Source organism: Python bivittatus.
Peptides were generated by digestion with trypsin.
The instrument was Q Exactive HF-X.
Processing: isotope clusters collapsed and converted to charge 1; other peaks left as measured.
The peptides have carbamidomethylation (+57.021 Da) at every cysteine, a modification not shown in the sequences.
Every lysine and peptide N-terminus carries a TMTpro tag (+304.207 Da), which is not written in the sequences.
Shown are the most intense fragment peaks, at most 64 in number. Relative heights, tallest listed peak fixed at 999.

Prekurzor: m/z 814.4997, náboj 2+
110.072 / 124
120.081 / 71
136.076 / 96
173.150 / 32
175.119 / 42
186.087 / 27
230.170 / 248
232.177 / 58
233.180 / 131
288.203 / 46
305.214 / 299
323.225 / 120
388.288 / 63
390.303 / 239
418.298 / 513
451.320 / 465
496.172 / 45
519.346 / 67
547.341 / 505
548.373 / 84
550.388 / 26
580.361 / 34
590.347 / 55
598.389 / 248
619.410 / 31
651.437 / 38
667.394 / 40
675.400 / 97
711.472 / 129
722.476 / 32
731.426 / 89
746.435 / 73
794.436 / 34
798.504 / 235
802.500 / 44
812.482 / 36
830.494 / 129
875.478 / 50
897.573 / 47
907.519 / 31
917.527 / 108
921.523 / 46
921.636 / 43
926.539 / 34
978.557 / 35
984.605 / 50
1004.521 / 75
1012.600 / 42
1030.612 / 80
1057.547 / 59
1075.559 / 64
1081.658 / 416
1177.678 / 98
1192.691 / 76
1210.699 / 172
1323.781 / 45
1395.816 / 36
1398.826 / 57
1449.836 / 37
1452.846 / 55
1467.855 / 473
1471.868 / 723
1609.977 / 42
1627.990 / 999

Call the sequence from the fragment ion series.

A precursor at m/z 814.4997 with charge 2+ means a neutral mass of 1626.985 Da.

y series read C-terminus first; origin at water plus a proton (19.018):
y1 451.320: +432.302 = K(+304.21)
y2 598.389: +147.069 = F
y3 711.472: +113.083 = L/I
y4 798.504: +87.032 = S
y5 897.573: +99.069 = V
y6 984.605: +87.032 = S
y7 1081.658: +97.053 = P
y8 1210.699: +129.041 = E
End of the y ladder to MH+: 417.29 = L/I with the terminal +304.21

b series | from N-terminus | start H+ (1.007):
b1 418.298: +417.291 = L/I with the terminal +304.21
b2 547.341: +129.043 = E
b4 731.426: +184.085 = a gap, perhaps P + S
b5 830.494: +99.068 = V
b6 917.527: +87.033 = S
b7 1030.612: +113.085 = L/I
b8 1177.678: +147.066 = F
Between the last b ion and the whole peptide (MH+ - H2O): 432.30 = K(+304.21)

Answer: the peptide is IEPSVSLFK, with calculated mass 1626.984 Da. Note that the steps do not separate L from I.

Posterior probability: 99%
Assignments:
y(1): 451.320
y(2): 598.389
y(3): 711.472
y(4): 798.504
y(5): 897.573
y(6): 984.605
y(7): 1081.658
y(8): 1210.699
b(1): 418.298
b(2): 547.341
b(4): 731.426
b(5): 830.494
b(6): 917.527
b(7): 1030.612
b(8): 1177.678
y(8)-H2O: 1192.691
b(5)-H2O: 812.482
b(7)-H2O: 1012.600
a(1): 390.303
a(2): 519.346
a(5): 802.500
precursor: 1627.990
imm. F: 120.081
whole tag: 305.214